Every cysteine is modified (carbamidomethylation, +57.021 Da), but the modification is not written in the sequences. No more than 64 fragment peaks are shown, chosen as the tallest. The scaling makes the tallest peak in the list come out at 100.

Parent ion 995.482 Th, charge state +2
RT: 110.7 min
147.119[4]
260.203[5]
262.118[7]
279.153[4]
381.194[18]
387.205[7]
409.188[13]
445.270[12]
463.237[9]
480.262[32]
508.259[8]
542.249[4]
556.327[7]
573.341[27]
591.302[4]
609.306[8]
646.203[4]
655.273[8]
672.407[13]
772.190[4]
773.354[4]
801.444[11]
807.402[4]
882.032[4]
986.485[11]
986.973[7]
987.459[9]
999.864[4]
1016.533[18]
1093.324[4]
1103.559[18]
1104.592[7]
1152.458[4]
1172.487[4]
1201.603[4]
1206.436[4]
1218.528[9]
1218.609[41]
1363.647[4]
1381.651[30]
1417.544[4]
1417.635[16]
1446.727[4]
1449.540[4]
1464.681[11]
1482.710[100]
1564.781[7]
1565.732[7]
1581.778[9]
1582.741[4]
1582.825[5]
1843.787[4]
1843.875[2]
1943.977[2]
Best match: GFGFVTYDSSQEVQNAIK
Reliability: 99%
Could also be: -
Modifications: none
Chemical formula: C89H132N22O30
Share of listed intensity explained: 73%
Bonds covered: 12 of 17
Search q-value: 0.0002
Measured neutral mass: 1988.949 Da
Peaks accounted for:
mz,ion
445.270,y4
573.341,y5 +Q
672.407,y6 +V
801.444,y7 +E
1016.533,y9 +SQ
1103.559,y10 +S
1218.609,y11 +D
1381.651,y12 +Y
1482.710,y13 +T
1581.778,y14 +V
262.118,b3 +GFG
409.188,b4 +F
508.259,b5 +V
609.306,b6 +T
1417.635,b13
1843.875,b17
1363.647,y12-H2O
1464.681,y13-H2O
591.302,b6-H2O
1172.487,b11-NH3
381.194,a4
480.262,a5
986.485,precursor-H2O²⁺
986.973,precursor-NH3²⁺

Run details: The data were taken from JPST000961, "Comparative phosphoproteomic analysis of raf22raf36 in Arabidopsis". Species of origin: Arabidopsis thaliana. Protein cleavage by trypsin. Spectrometer: TripleTOF 5600.